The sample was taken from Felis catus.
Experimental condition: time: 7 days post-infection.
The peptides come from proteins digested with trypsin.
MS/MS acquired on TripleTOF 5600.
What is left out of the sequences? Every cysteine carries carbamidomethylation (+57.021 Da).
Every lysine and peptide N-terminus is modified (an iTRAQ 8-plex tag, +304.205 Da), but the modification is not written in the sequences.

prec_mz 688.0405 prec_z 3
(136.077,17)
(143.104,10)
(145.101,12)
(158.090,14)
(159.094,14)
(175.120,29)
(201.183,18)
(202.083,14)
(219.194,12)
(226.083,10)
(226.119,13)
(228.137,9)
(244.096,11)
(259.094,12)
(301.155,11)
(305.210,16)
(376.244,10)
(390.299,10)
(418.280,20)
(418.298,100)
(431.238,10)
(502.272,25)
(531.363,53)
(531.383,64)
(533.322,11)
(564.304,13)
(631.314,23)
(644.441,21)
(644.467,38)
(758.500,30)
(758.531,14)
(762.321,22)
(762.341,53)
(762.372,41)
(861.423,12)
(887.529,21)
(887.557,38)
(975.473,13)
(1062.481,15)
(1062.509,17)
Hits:
- LIINELSNVMEANAAR: 0.99
Elemental formula: C81[13C]7H152N25[15N]O28S
Theoretical neutral mass: 2061.1195 Da
Precursor error: -9.6 ppm
Explained intensity: 50%
Cleavages seen: 12 of 15
Organism: Felis catus
Identified fragments: 418.298 b1 | 531.383 b2 | 644.467 b3 | 887.557 b5 | 758.500 b4 | 175.120 y1 | 502.272 y5 | 631.314 y6 | 1062.509 y10 | 158.090 y1-NH3 | 202.083 internal SN | 975.473 y9 | 861.423 y8 | 390.299 a1 | 431.238 y4 | 228.137 internal IN